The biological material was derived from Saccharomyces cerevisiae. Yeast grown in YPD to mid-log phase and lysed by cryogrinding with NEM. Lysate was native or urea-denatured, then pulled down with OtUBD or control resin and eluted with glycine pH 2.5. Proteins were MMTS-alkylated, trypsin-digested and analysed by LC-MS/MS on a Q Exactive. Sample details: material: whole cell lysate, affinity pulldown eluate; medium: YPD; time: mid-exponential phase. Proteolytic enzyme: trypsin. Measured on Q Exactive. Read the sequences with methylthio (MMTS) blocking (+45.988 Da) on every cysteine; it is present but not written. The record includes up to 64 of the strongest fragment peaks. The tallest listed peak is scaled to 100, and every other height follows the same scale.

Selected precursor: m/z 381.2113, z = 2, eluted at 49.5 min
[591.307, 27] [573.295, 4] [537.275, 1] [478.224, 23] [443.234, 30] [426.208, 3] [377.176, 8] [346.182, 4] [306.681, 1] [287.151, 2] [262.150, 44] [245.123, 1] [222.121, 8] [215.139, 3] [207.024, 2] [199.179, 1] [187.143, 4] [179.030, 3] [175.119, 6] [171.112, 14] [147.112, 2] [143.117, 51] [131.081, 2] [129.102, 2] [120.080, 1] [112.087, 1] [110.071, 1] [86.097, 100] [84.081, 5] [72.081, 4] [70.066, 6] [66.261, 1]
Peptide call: GLLTDSR (0.99)
Elemental formula: C31H56N10O12
Theoretical neutral mass: 760.4079 Da
Precursor error: +0.2 ppm
Cleavages seen: 5 of 6
Annotation:
- imm(L/I), 86.097
- a2, 143.117
- y2, 262.150
- y5, 591.307
- y4, 478.224
- b2, 171.112
- y3, 377.176
- y1, 175.119
- LT-CO internal, 187.143
- y5-H2O, 573.295
- LT internal, 215.139
- y5-H2O 2+, 287.151
- y2-NH3, 245.123
- imm(R-NH3), 112.087